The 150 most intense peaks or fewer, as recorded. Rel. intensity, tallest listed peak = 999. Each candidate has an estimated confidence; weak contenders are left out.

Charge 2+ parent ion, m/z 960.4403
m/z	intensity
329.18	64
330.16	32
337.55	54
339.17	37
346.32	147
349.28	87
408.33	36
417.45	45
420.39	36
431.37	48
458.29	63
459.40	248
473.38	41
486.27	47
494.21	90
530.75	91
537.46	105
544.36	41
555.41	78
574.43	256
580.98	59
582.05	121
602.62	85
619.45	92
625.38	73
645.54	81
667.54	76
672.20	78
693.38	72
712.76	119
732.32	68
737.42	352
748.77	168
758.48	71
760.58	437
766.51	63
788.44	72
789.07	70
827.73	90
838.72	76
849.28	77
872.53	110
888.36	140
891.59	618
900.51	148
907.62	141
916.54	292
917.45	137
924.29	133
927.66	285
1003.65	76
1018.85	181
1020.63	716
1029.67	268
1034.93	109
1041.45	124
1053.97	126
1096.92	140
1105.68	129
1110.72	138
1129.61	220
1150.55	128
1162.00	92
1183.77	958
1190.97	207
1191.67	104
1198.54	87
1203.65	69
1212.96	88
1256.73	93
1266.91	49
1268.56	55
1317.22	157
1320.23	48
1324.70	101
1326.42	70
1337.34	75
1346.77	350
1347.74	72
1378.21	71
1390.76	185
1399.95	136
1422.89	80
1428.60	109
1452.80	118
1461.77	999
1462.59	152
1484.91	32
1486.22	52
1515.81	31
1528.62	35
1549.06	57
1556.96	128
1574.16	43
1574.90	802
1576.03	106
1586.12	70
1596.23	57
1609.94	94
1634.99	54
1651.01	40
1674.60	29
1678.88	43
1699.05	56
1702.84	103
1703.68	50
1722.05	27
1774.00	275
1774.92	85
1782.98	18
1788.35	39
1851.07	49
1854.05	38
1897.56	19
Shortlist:
1) [Delta:H(2)C(2)]-TAFIDYYEMDDALQAK, very likely
PTMs: an acetaldehyde adduct on the N-terminus
Theoretical neutral mass: 1918.8659 Da
Error: +0.1 ppm
Bond coverage: 12 of 15
Precursor neutral mass: 1918.866 Da
Annotated peaks: y3 or b3 = 346.32; a4 = 431.37; y4 or b4 = 459.40; b5 = 574.43; y6 = 645.54; b6 = 737.42; y7 = 760.58; a7 = 872.53; y8 = 891.59; b7 = 900.51; y9-NH3 = 1003.65; y9 = 1020.63; b8 = 1029.67; y10 = 1183.77; y11 = 1346.77; y11 M+1 = 1347.74; b11 = 1390.76; y12 = 1461.77; y12 M+1 = 1462.59; y13 = 1574.90; y13 M+1 = 1576.03; b14 = 1702.84; b14 M+1 = 1703.68; y14 = 1722.05; b15 = 1774.00

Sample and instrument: Sample: Arabidopsis thaliana. Digest: trypsin. Which instrument? LTQ Orbitrap Velos. Fragments were measured at unit resolution, so match them within 0.5 m/z.